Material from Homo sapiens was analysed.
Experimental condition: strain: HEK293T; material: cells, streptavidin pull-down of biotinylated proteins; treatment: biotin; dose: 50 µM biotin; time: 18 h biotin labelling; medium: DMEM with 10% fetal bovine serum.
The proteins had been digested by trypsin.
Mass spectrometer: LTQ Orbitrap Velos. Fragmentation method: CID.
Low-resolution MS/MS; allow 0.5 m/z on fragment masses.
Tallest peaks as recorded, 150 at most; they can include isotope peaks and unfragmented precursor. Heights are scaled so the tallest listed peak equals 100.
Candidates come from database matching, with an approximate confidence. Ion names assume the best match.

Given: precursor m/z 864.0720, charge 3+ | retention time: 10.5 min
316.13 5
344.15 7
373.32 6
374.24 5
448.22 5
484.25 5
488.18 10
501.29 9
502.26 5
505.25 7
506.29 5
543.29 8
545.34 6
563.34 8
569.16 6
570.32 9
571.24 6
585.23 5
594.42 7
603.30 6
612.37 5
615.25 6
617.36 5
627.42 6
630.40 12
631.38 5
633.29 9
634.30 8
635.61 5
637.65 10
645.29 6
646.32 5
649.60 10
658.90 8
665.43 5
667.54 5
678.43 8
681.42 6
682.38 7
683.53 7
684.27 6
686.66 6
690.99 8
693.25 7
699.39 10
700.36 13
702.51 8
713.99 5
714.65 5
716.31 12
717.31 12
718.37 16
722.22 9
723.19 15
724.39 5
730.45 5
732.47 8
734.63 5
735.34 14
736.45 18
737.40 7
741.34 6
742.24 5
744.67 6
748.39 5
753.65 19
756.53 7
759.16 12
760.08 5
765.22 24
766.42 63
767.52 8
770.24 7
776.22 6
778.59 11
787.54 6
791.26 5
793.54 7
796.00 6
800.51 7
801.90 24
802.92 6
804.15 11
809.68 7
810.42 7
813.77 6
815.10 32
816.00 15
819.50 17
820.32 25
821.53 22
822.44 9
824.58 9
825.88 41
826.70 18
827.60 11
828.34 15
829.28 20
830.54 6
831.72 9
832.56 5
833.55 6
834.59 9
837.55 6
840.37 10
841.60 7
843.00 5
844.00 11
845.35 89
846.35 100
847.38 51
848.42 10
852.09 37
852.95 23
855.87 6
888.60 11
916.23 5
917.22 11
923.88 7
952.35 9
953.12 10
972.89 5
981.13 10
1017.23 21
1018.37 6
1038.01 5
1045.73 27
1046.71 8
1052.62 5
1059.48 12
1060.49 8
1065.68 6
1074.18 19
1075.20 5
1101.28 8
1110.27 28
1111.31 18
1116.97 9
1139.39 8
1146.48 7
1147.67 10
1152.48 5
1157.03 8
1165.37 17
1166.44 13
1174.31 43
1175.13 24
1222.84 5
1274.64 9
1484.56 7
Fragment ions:
mz,ion
1274.64,y13+
766.42,y17++
1074.18,y25++
1174.31,y27++ +TV
630.40,b16++
658.90,b17++ +G
801.90,b20++ +ASQ
1059.48,b26++
815.10,y19-H2O++
852.09,b21++ or y20++
Possible identities:
1. ATATVPDSSGGGGGGSGASQTGAANTRAAR [very likely, 90%]
Modifications: none; Formula: C100H168N38O43; Theoretical neutral mass: 2589.2127 Da; Precursor error: -7.2 ppm; Bond coverage: 7 of 29; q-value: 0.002; Taxon: Homo sapiens; Observed mass: 2589.194 Da